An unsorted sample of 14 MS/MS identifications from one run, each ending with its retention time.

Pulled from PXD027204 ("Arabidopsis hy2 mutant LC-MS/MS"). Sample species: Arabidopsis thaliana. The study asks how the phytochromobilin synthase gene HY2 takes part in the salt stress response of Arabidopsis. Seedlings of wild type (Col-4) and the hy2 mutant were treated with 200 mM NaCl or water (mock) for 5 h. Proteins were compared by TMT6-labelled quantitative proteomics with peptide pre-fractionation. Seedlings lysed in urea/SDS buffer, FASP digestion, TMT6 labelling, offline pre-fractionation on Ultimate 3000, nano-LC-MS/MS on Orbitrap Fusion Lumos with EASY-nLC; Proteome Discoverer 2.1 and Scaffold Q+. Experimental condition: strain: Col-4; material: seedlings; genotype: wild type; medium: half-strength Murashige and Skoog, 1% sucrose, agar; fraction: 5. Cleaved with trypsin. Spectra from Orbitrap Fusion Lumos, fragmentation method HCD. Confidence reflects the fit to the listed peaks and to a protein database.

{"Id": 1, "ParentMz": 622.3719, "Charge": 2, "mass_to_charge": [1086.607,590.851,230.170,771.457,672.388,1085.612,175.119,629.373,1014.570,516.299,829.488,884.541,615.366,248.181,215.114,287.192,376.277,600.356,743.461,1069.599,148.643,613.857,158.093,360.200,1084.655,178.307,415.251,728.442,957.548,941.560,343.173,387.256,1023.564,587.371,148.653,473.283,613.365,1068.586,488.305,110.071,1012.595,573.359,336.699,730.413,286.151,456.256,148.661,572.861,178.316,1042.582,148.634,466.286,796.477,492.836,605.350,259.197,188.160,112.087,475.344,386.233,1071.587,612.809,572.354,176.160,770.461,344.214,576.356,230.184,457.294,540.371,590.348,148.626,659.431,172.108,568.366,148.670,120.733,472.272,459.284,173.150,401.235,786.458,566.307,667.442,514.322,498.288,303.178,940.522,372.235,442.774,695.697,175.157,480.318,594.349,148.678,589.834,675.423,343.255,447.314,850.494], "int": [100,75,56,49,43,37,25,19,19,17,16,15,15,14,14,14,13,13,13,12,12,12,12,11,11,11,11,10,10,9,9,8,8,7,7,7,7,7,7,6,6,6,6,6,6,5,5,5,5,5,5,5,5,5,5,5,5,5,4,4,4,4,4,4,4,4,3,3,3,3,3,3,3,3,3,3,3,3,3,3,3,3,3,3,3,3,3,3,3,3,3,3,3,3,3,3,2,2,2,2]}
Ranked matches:
#1 [+229.1629]-GQTVGVIGAGR (0.99)
Peak assignments: imm. R-NH3 = 112.09, y(1)-NH3 = 158.09, y(1) = 175.12, y(2)-NH3 = 215.11, tag ion = 230.17, a(1) = 259.20, y(3)-NH3 = 286.15, b(1) = 287.19, y(3) = 303.18, y(4)-NH3 = 343.17, y(4) = 360.20, a(2) = 387.26, b(2) = 415.25, y(5)-NH3 = 456.26, y(5) = 473.28, a(3) = 488.31, b(3)-H2O = 498.29, b(3) = 516.30, y(6) = 572.35, a(4) = 587.37, precursor-H2O^2 = 613.37, precursor-NH3^2 = 613.86, b(4) = 615.37, y(7) = 629.37, b(5) = 672.39, y(8) = 728.44, a(6) = 743.46, b(6) = 771.46, y(9) = 829.49, b(7) = 884.54, y(10)-NH3 = 940.52, b(8) = 941.56, y(10) = 957.55, b(9) = 1012.60
Retention time: 29.8 min

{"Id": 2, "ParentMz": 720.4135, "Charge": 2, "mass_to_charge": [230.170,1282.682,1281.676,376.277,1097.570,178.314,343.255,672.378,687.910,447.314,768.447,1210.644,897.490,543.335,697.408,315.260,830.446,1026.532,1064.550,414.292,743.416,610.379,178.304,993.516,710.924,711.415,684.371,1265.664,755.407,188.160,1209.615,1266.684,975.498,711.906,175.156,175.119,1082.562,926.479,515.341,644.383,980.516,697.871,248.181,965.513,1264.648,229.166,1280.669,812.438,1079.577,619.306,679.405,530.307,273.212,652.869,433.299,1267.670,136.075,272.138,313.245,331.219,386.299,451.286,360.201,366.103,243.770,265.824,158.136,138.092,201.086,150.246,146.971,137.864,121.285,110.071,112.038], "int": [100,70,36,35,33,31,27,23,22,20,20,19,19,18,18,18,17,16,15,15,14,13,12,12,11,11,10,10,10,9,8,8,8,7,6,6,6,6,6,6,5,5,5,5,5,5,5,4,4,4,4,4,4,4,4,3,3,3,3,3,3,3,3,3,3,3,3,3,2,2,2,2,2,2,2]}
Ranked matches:
#1 [+229.1629]-LAEEASYAK[+229.1629] (0.99)
Peak assignments: imm. Y = 136.08, internal AE = 201.09, tag ion = 230.17, a(1) = 315.26, b(1) = 343.26, y(1) = 376.28, a(2) = 386.30, b(2) = 414.29, y(2) = 447.31, a(3) = 515.34, b(3) = 543.34, y(3) = 610.38, a(4) = 644.38, b(4) = 672.38, y(4)-H2O = 679.41, y(4) = 697.41, precursor-NH3^2 = 711.91, b(5) = 743.42, y(5) = 768.45, b(6)-H2O = 812.44, b(6) = 830.45, y(6) = 897.49, a(7) = 965.51, b(7)-H2O = 975.50, b(7) = 993.52, y(7) = 1026.53, b(8) = 1064.55, y(8) = 1097.57
Retention time: 49.0 min

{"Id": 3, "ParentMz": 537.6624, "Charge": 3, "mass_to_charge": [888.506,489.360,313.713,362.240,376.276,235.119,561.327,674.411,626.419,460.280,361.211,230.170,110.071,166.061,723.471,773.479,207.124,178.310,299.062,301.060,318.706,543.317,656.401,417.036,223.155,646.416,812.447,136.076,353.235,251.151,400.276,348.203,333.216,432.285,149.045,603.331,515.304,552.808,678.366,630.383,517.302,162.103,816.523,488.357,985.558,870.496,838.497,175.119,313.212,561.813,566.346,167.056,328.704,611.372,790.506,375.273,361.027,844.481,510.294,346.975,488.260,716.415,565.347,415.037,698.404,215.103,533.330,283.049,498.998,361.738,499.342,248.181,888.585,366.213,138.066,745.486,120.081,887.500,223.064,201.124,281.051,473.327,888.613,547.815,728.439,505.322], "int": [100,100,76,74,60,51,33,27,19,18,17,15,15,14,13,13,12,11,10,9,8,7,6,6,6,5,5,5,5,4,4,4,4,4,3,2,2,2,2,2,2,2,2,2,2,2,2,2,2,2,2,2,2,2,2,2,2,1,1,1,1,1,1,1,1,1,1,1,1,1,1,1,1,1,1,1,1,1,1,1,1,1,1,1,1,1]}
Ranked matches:
#1 [+229.1629]-MVTIVDPHIK[+229.1629] (0.99)
Peak assignments: imm. H = 110.07, internal VT = 201.12, internal PH-CO = 207.12, internal VD = 215.10, internal HI-CO = 223.16, tag ion = 230.17, internal PH = 235.12, internal HI = 251.15, y(3)^2 = 313.71, a(1) = 333.22, internal PHI = 348.20, b(1) = 361.21, y(4)^2 = 362.24, y(1) = 376.28, a(2) = 432.29, b(2) = 460.28, y(2) = 489.36, a(3) = 533.33, b(3)-H2O = 543.32, b(8)-H2O^2 = 552.81, b(3) = 561.33, b(8)^2 = 561.81, y(3) = 626.42, a(4) = 646.42, b(4)-H2O = 656.40, b(4) = 674.41, y(4) = 723.47, a(5) = 745.49, b(5) = 773.48, y(5) = 838.50, b(6)-H2O = 870.50, b(6) = 888.51, b(7) = 985.56
Retention time: 68.1 min

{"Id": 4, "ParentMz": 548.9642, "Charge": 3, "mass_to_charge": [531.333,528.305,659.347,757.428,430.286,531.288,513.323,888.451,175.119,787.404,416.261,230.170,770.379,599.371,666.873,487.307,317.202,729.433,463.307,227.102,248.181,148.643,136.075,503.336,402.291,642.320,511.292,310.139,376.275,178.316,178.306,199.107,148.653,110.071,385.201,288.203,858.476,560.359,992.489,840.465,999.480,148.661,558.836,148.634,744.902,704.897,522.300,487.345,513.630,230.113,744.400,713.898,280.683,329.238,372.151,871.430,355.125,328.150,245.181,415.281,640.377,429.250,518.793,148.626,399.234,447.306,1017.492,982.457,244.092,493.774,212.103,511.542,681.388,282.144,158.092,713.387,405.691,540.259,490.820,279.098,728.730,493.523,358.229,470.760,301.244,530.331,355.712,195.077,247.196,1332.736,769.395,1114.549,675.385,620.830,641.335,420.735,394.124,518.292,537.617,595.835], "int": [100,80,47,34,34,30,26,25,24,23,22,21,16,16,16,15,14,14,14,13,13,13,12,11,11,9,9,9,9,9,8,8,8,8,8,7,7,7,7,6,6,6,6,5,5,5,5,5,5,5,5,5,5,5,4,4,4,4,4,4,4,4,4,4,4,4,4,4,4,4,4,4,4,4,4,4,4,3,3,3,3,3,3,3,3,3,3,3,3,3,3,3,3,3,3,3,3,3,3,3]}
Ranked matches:
#1 [+229.1629]-SITPETQQDQIR (0.99)
Peak assignments: y(1)-NH3 = 158.09, y(1) = 175.12, internal TP = 199.11, internal TQ-H2O = 212.10, internal PE = 227.10, internal TQ = 230.11, tag ion = 230.17, internal QD = 244.09, y(2) = 288.20, internal TPE-H2O = 310.14, b(1) = 317.20, internal TPE = 328.15, internal QQD = 372.15, y(6)-H2O^2 = 385.20, y(3)-NH3 = 399.23, a(2) = 402.29, y(3) = 416.26, b(2) = 430.29, a(3) = 503.34, b(3)-H2O = 513.32, y(4) = 531.29, b(3) = 531.33, y(5)-H2O = 641.34, y(5)-NH3 = 642.32, y(5) = 659.35, a(5) = 729.43, b(5) = 757.43, y(6)-H2O = 769.40, y(6)-NH3 = 770.38, y(6) = 787.40, b(6)-H2O = 840.47, b(6) = 858.48, y(7)-NH3 = 871.43, y(7) = 888.45, y(8)-H2O = 999.48, y(8) = 1017.49, y(9) = 1114.55
Retention time: 33.7 min

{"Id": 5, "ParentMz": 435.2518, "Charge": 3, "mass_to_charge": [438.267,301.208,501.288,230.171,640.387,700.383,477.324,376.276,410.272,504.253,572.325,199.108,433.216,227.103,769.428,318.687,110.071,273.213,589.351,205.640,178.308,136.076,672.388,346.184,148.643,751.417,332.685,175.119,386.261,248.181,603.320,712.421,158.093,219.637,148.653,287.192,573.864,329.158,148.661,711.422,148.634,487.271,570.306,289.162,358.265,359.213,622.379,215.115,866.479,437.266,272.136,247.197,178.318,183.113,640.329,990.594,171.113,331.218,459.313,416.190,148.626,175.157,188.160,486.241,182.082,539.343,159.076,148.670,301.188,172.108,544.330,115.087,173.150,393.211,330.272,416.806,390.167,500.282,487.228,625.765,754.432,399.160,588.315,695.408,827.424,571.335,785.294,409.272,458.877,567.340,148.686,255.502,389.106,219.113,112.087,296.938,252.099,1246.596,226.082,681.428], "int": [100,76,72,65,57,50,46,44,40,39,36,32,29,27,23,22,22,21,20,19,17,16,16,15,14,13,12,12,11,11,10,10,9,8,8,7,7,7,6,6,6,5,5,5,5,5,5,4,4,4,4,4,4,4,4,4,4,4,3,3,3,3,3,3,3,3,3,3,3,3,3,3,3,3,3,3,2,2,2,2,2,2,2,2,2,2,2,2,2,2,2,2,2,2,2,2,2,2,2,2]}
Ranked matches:
#1 [+229.1629]-AHPEYTK[+229.1629] (0.99)
Peak assignments: imm. H = 110.07, imm. Y = 136.08, b(2)^2 = 219.64, tag ion = 230.17, a(1) = 273.21, b(1) = 301.21, b(4)^2 = 332.69, y(1)-H2O = 358.27, y(1) = 376.28, internal PEY = 390.17, a(2) = 410.27, b(2) = 438.27, y(2)-H2O = 459.31, y(2) = 477.32, y(3)-H2O = 622.38, y(3) = 640.39, y(4)-H2O = 751.42, y(4) = 769.43, b(5) = 827.42, y(5) = 866.48
Likely also present: [+229.1629]-GVDAQVASGGGR, charge 3, m/z 434.90; its peaks: y(1) = 175.12, y(3) = 289.16, y(4) = 346.18, b(2) = 386.26, y(5) = 433.22, b(3) = 501.29, y(6) = 504.25, b(4) = 572.33, y(7) = 603.32, b(5) = 700.38
Retention time: 19.1 min

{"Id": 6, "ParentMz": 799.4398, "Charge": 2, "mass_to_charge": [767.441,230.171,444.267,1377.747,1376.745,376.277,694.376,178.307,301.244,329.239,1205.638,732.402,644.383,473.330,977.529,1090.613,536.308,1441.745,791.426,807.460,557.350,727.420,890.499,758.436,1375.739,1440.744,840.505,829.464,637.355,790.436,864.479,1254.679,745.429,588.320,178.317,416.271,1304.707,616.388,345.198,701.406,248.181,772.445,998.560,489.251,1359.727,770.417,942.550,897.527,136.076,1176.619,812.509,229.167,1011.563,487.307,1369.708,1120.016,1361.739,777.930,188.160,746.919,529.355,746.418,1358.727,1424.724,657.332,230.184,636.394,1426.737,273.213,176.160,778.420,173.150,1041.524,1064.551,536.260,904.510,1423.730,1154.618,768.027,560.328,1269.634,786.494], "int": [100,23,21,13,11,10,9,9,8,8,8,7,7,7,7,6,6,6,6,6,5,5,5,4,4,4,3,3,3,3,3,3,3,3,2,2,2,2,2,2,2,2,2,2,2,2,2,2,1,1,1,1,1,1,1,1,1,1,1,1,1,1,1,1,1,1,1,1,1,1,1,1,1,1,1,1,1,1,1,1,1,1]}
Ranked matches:
#1 [+229.1629]-VDLSM[+15.9949]LGTC[+57.0215]K[+229.1629] (0.99)
Peak assignments: tag ion = 230.17, a(1) = 301.24, b(1) = 329.24, y(1) = 376.28, a(2) = 416.27, b(2) = 444.27, a(3) = 529.36, y(2) = 536.31, b(3) = 557.35, a(4) = 616.39, y(3) = 637.36, b(4) = 644.38, y(4) = 694.38, b(5)-CH4SO = 727.42, precursor-CH4SO^2 = 767.44, precursor-H2O^2 = 790.44, b(5) = 791.43, y(5) = 807.46, b(6)-CH4SO = 840.51, y(6)-CH4SO = 890.50, b(7)-CH4SO = 897.53, b(6) = 904.51, y(7)-CH4SO = 977.53, y(7) = 1041.52, y(8)-CH4SO = 1090.61, y(8) = 1154.62, y(9)-CH4SO = 1205.64, y(9) = 1269.63
Retention time: 68.0 min

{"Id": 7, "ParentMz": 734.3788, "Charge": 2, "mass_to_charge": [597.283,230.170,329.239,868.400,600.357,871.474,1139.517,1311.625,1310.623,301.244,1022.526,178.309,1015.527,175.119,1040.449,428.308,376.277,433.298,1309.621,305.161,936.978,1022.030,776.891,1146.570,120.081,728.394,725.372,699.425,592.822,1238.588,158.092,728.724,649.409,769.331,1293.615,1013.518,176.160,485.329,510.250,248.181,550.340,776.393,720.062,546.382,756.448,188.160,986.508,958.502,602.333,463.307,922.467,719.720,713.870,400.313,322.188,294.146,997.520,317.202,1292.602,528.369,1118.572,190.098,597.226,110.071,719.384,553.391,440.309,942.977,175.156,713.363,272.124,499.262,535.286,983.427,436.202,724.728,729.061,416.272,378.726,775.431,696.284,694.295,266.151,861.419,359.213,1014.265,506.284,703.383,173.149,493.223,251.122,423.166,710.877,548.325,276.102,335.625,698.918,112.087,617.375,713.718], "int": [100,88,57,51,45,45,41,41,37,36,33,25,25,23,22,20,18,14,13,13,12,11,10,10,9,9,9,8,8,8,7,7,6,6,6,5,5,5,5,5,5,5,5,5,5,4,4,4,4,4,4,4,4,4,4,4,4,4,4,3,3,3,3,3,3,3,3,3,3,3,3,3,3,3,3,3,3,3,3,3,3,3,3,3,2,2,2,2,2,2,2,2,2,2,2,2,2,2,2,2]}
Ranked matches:
#1 [+229.1629]-VVGDVGDSGMFR (0.99)
Peak assignments: imm. R-NH3 = 112.09, imm. F = 120.08, y(1)-NH3 = 158.09, y(1) = 175.12, tag ion = 230.17, internal VGD = 272.12, internal SGM = 276.10, a(1) = 301.24, y(2)-NH3 = 305.16, y(2) = 322.19, b(1) = 329.24, a(2) = 400.31, b(2) = 428.31, y(3)-NH3 = 436.20, b(3) = 485.33, y(4)-NH3 = 493.22, y(4) = 510.25, y(5) = 597.28, b(4) = 600.36, y(6)-H2O = 694.30, b(5) = 699.43, precursor-H2O^2 = 725.37, b(6) = 756.45, y(7) = 769.33, y(8) = 868.40, b(7) = 871.47, b(8) = 958.50, y(9) = 983.43, b(9)-H2O = 997.52, b(9) = 1015.53, y(10) = 1040.45, a(10) = 1118.57, y(11) = 1139.52, b(10) = 1146.57
Retention time: 66.9 min

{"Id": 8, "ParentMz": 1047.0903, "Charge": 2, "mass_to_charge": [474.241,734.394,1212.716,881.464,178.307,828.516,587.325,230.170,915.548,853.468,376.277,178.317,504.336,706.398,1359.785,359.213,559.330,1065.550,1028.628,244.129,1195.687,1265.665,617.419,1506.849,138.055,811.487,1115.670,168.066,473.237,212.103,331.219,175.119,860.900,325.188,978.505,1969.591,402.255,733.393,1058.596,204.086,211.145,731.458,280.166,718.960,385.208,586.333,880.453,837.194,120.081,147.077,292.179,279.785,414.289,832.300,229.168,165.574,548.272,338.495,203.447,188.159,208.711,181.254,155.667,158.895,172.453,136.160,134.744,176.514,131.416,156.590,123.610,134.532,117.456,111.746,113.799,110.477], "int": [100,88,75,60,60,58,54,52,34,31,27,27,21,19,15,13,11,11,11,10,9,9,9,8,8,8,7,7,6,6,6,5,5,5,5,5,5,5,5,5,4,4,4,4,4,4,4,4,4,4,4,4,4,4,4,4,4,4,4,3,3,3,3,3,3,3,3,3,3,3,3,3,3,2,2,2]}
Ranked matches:
#1 [+229.1629]-EDIFFPSLSPNLQK[+229.1629] (0.99)
Peak assignments: imm. F = 120.08, internal PN = 212.10, tag ion = 230.17, internal PNL = 325.19, a(1) = 331.22, b(1) = 359.21, y(1) = 376.28, internal PSLS = 385.21, b(2) = 474.24, y(2) = 504.34, a(3) = 559.33, b(3) = 587.33, y(3) = 617.42, a(4) = 706.40, y(4) = 731.46, b(4) = 734.39, y(5)-NH3 = 811.49, y(5) = 828.52, a(5) = 853.47, b(5) = 881.46, y(6) = 915.55, y(7) = 1028.63, b(7) = 1065.55, y(8) = 1115.67, y(9)-NH3 = 1195.69, y(9) = 1212.72, b(9) = 1265.67, y(10) = 1359.79, y(11) = 1506.85
Retention time: 97.5 min

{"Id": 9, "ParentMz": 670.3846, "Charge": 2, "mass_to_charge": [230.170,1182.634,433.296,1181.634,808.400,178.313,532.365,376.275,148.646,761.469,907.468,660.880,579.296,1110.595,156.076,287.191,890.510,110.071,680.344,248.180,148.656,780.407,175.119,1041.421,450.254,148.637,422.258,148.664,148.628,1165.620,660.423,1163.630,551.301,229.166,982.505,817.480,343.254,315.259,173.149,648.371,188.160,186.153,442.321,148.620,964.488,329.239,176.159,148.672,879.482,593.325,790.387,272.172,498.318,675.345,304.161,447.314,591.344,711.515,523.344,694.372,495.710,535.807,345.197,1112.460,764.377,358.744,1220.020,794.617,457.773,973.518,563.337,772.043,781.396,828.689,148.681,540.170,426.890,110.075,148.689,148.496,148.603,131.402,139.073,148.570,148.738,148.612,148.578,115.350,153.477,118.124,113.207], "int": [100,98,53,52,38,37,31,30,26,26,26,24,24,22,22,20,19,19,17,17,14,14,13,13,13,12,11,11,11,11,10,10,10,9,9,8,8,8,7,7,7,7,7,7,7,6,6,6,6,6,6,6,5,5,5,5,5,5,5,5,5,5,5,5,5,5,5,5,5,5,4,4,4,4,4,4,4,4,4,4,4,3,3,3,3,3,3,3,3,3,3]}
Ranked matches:
#1 [+229.1629]-GYETQVGK[+229.1629] (0.99)
Peak assignments: tag ion = 230.17, b(1) = 287.19, y(1) = 376.28, a(2) = 422.26, y(2) = 433.30, b(2) = 450.25, y(3) = 532.37, a(3) = 551.30, b(3) = 579.30, y(4) = 660.42, b(4) = 680.34, y(5) = 761.47, a(5) = 780.41, b(5)-H2O = 790.39, b(5) = 808.40, y(6) = 890.51, b(6) = 907.47, b(7) = 964.49
Retention time: 31.9 min

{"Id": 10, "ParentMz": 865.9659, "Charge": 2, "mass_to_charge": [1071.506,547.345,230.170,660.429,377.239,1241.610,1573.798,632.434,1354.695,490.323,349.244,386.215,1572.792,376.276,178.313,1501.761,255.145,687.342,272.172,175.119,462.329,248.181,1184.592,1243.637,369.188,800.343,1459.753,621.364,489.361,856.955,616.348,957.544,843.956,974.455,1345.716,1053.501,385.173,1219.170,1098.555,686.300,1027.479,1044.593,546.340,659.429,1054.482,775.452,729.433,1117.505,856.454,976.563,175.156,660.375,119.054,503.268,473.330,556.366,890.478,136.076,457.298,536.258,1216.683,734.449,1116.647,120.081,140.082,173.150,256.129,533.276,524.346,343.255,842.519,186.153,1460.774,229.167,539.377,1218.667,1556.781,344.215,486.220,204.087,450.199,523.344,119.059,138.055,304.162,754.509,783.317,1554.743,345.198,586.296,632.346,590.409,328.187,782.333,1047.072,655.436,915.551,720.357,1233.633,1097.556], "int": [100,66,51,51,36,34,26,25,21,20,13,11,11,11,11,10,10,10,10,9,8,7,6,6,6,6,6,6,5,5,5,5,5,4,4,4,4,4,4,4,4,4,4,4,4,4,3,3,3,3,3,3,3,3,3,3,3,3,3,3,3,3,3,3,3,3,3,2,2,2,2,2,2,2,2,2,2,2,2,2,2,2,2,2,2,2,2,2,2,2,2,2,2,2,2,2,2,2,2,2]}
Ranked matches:
#1 [+229.1629]-FIGIPGTETAENPR (0.99)
Peak assignments: imm. F = 120.08, y(1) = 175.12, tag ion = 230.17, y(2)-NH3 = 255.15, internal PGT = 256.13, y(2) = 272.17, a(1) = 349.24, y(3)-NH3 = 369.19, b(1) = 377.24, internal PGTE = 385.17, y(3) = 386.22, a(2) = 462.33, internal PGTET = 486.22, b(2) = 490.32, y(10)^2 = 536.26, b(3) = 547.35, y(5) = 586.30, a(4) = 632.43, b(4) = 660.43, y(6) = 687.34, precursor-H2O^2 = 856.96, b(7) = 915.55, y(9) = 974.46, b(8) = 1044.59, y(10)-H2O = 1053.50, y(10)-NH3 = 1054.48, y(10) = 1071.51, y(11) = 1184.59, b(10) = 1216.68, y(12) = 1241.61, b(11) = 1345.72, y(13) = 1354.70, b(12) = 1459.75
Retention time: 72.5 min

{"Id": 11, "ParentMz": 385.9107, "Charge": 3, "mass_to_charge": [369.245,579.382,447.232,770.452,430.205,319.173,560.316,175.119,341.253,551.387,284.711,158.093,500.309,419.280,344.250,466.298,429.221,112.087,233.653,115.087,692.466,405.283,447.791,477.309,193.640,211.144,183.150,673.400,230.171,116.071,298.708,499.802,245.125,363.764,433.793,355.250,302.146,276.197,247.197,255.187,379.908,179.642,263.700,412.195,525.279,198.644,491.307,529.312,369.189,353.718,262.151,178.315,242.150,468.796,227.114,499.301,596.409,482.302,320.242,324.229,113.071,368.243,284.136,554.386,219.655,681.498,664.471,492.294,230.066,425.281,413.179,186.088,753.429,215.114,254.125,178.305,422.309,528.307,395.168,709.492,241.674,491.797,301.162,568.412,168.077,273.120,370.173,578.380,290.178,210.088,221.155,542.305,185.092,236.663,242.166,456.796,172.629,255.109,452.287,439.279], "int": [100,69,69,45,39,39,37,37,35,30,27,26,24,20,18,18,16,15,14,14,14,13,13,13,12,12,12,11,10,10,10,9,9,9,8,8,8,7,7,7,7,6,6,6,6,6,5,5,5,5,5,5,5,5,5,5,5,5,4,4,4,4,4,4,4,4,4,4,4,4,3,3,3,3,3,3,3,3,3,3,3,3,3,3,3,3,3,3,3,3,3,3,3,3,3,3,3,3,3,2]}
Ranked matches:
#1 [+229.1629]-RPLIQGSR (0.99)
Peak assignments: imm. R-NH3 = 112.09, y(1)-NH3 = 158.09, y(1) = 175.12, internal PL-CO = 183.15, internal QG = 186.09, b(1)^2 = 193.64, internal PL = 211.14, y(4)-H2O^2 = 215.11, tag ion = 230.17, b(2)-NH3^2 = 233.65, internal IQ = 242.15, b(2)^2 = 242.17, y(2)-NH3 = 245.13, internal QGS-H2O = 255.11, y(2) = 262.15, internal QGS = 273.12, b(3)^2 = 298.71, y(3)-H2O = 301.16, y(3)-NH3 = 302.15, y(3) = 319.17, internal PLI = 324.23, b(4)^2 = 355.25, precursor-H2O^3 = 379.91, b(5)^2 = 419.28, y(4)-H2O = 429.22, y(4)-NH3 = 430.21, b(6)-NH3^2 = 439.28, y(4) = 447.23, b(6)^2 = 447.79, internal PLIQ = 452.29, b(2)-NH3 = 466.30, b(7)-H2O^2 = 482.30, b(7)^2 = 491.31, y(5)-H2O = 542.31, y(5) = 560.32, a(3) = 568.41, b(3)-NH3 = 579.38, b(3) = 596.41, y(6) = 673.40, a(4) = 681.50, b(4)-NH3 = 692.47, b(4) = 709.49, y(7)-NH3 = 753.43, y(7) = 770.45
Retention time: 14.4 min

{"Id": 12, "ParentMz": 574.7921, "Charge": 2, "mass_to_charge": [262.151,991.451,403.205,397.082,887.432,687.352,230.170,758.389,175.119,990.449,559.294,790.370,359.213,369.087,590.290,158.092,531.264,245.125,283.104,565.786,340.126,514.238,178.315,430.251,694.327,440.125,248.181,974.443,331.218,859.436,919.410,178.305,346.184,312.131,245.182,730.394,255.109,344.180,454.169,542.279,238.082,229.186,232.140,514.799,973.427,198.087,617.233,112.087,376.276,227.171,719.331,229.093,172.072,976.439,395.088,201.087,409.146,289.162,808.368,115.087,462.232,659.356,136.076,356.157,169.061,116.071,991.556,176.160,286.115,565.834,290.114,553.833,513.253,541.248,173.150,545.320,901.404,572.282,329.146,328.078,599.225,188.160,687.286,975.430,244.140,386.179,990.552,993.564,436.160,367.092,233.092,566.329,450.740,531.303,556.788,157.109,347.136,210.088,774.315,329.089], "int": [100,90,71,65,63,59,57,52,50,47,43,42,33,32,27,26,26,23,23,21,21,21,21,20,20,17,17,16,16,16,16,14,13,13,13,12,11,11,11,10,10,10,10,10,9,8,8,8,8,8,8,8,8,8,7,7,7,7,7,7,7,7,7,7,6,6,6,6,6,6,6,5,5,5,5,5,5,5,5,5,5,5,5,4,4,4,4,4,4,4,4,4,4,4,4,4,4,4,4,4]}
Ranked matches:
#1 [+229.1629]-EAEQAESR (0.99)
Peak assignments: imm. R-NH3 = 112.09, y(1)-H2O = 157.11, y(1)-NH3 = 158.09, y(1) = 175.12, tag ion = 230.17, y(2)-H2O = 244.14, y(2)-NH3 = 245.13, y(2) = 262.15, internal AEQ = 329.15, a(1) = 331.22, b(1) = 359.21, b(2) = 430.25, y(4) = 462.23, a(3) = 531.30, b(3) = 559.29, precursor-H2O^2 = 565.79, y(5)-H2O = 572.28, y(5) = 590.29, a(4) = 659.36, b(4) = 687.35, y(6) = 719.33, a(5) = 730.39, b(5) = 758.39, y(7) = 790.37, a(6) = 859.44, b(6) = 887.43
Retention time: 8.9 min

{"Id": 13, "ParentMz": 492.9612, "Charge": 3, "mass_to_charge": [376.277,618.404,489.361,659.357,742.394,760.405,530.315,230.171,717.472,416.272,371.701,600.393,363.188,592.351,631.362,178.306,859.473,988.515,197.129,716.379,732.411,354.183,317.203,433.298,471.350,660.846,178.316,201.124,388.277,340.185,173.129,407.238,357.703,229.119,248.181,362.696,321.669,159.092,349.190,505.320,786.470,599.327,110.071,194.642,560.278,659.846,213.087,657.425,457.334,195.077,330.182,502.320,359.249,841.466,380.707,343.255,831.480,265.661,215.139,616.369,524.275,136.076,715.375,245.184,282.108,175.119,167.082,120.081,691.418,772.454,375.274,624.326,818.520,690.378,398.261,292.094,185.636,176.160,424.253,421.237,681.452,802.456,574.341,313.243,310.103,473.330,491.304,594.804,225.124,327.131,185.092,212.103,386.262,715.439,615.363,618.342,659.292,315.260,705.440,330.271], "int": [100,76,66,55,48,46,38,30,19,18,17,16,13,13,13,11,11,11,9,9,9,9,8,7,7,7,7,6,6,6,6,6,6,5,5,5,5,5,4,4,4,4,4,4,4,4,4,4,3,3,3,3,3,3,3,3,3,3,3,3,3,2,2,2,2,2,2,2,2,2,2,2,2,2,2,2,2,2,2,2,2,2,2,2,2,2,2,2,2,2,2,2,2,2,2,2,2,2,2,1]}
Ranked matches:
#1 [+229.1629]-SVNETVELK[+229.1629] (0.99)
Peak assignments: internal TV-CO = 173.13, internal TV = 201.12, internal VE = 229.12, tag ion = 230.17, y(2)^2 = 245.18, b(1) = 317.20, y(1)-NH3 = 359.25, y(1) = 376.28, a(2) = 388.28, b(2)-H2O = 398.26, b(2) = 416.27, y(2)-H2O = 471.35, y(2) = 489.36, a(3) = 502.32, b(3) = 530.32, y(3)-H2O = 600.39, y(3) = 618.40, a(4) = 631.36, b(4) = 659.36, y(4) = 717.47, a(5) = 732.41, b(5)-H2O = 742.39, b(5) = 760.41, y(5) = 818.52, a(6) = 831.48, b(6)-H2O = 841.47, b(6) = 859.47, b(7) = 988.52
Retention time: 50.2 min

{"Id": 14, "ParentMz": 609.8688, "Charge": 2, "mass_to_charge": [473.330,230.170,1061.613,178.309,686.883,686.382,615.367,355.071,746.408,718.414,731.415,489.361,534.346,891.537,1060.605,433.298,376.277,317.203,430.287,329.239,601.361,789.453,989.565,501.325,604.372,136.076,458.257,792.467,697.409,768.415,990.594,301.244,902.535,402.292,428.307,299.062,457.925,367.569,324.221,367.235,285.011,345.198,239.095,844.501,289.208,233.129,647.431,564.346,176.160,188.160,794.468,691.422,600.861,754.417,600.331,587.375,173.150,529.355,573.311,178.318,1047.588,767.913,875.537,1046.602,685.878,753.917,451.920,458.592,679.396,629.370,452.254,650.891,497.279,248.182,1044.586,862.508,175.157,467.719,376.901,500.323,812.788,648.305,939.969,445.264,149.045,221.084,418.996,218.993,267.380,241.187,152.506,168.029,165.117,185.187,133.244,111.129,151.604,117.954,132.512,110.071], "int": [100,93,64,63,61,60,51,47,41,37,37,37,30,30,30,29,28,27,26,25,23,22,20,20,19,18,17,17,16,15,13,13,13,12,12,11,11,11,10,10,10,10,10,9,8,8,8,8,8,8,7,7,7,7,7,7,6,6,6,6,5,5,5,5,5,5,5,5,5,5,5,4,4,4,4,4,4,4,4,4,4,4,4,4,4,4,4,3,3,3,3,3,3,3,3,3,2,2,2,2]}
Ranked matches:
#1 [+229.1629]-SLANMPK[+229.1629] (0.99)
Peak assignments: tag ion = 230.17, a(1) = 289.21, b(1) = 317.20, y(1) = 376.28, a(2) = 402.29, b(2) = 430.29, y(2) = 473.33, b(3) = 501.33, a(4) = 587.38, precursor-H2O^2 = 600.86, precursor-NH3^2 = 601.36, y(3) = 604.37, b(4) = 615.37, y(4) = 718.41, b(5) = 746.41, y(5) = 789.45, y(6) = 902.54
Likely also present: [+229.1629]-VVTSDLK[+229.1629], charge 2, m/z 610.39; its peaks: b(2) = 428.31, y(2) = 489.36, b(3) = 529.36, y(4) = 691.42, b(5) = 731.42, y(5) = 792.47, b(6) = 844.50, y(6) = 891.54
Retention time: 45.6 min